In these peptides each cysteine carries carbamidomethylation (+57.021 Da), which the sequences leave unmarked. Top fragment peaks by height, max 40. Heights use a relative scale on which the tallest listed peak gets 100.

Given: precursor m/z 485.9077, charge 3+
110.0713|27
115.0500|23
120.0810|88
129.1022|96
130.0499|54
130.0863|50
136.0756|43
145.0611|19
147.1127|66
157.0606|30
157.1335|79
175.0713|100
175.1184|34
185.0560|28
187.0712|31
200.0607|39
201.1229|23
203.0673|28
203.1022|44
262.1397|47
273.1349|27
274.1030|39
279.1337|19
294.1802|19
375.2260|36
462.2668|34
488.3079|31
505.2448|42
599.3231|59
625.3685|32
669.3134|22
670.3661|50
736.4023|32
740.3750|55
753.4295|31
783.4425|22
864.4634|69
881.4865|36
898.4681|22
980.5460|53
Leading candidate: DSSGEVQQHLLDK
Chance of being right: 99%
Runners-up: n/a
Chemical formula: C60H98N18O24
Monoisotopic mass: 1454.7001 Da
Matched intensity: 48%
Backbone bonds with an ion: 9 of 12
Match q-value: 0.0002
Species: Apis mellifera
Neutral mass: 1454.701 Da
Residues whose order the peaks leave open: D1-S2, S3-E5
Fragment matches: 110.0713 immonium H; 129.1022 y1-H2O; 130.0863 y1-NH3; 147.1127 y1; 175.0713 a2; 185.0560 b2-H2O; 203.0673 b2; 262.1397 y2; 274.1030 int. SGE; 375.2260 y3; 488.3079 y4; 625.3685 y5; 736.4023 y6-NH3; 753.4295 y6; 864.4634 y7-NH3; 881.4865 y7; 980.5460 y8

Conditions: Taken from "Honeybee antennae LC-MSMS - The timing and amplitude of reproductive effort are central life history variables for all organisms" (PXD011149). The biological material was derived from Apis mellifera. The sample was digested using trypsin. MS/MS acquired on Q Exactive.